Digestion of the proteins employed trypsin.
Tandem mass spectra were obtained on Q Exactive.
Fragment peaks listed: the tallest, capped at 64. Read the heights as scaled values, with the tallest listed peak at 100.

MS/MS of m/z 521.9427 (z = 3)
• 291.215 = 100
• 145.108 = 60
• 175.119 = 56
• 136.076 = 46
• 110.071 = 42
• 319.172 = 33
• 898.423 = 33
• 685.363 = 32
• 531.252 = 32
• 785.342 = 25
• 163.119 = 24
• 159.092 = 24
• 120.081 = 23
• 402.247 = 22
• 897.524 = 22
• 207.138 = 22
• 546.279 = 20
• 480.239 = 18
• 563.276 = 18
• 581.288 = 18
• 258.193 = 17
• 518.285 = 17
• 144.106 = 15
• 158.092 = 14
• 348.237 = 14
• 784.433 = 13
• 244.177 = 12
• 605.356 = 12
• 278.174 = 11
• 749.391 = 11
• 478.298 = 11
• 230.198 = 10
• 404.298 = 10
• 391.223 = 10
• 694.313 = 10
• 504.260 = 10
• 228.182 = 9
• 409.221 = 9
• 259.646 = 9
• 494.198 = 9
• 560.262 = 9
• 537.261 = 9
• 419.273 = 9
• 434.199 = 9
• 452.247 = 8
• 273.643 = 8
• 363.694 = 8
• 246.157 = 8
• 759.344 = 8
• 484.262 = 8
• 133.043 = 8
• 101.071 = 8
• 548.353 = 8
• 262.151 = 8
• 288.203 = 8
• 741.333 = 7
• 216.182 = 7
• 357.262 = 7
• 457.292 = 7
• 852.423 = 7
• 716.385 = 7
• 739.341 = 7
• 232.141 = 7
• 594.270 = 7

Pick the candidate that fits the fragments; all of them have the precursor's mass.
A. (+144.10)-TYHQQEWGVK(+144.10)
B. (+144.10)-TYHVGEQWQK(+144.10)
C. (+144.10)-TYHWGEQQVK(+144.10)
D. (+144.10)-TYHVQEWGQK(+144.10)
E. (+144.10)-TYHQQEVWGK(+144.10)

Pick B, (+144.10)-TYHVGEQWQK(+144.10).

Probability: 0.99
Marked peaks:
101.071  immonium Q
110.071  immonium H
136.076  immonium Y
145.108  intact tag
159.092  immonium W
246.157  b1
273.643  b3^2
291.215  y1
402.247  y2-NH3
409.221  b2
419.273  y2
480.239  b7^2
518.285  a3
546.279  b3
605.356  y3
716.385  y4-NH3